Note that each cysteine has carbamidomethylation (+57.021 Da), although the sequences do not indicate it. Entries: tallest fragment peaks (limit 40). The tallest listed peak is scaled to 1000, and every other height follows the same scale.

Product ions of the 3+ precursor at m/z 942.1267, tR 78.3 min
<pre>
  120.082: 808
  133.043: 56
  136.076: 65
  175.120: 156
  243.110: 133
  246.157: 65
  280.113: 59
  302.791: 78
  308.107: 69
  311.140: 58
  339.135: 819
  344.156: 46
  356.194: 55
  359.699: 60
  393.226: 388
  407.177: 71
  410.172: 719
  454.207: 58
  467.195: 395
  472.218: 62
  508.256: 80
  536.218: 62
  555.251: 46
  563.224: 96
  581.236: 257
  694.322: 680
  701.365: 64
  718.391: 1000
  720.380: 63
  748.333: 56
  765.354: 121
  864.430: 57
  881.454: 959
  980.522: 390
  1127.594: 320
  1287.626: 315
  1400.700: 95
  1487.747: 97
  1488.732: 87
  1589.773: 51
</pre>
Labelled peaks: {"y1": 175.120, "y2": 246.157, "y3": 393.226, "y4": 508.256, "y6": 718.391, "y6++": 359.699, "y7": 881.454, "y8": 980.522, "y9": 1127.594, "y10": 1287.626, "y11": 1400.700, "y12": 1487.747, "b2": 339.135, "b3": 410.172, "b4": 467.195, "b5": 581.236, "b6": 694.322, "b7": 765.354, "y6-NH3": 701.365, "y7-NH3": 864.430, "b5-H2O": 563.224, "b7-NH3": 748.333, "a2": 311.140, "internal AGN": 243.110, "internal CF-CO": 280.113, "internal CF": 308.107, "internal AGNL": 356.194, "internal CFV": 407.177, "imm F": 120.082, "imm C(cam)": 133.043, "imm Y": 136.076}
Proposed peptides:
1. [+27.9949]-YFAGNLASGGAAGATSLCFVYPLDFAR | 90%
Molecular formula: C129H186N32O38S
Monoisotopic mass: 2823.3327 Da
Bonds covered: 17 of 26
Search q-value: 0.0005
Observed mass: 2823.358 Da

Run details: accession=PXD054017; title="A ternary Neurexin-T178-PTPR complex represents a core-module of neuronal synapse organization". Organisms in this study: Mus musculus and Rattus norvegicus. Protein digestion was performed with trypsin. Which fragmentation method? HCD.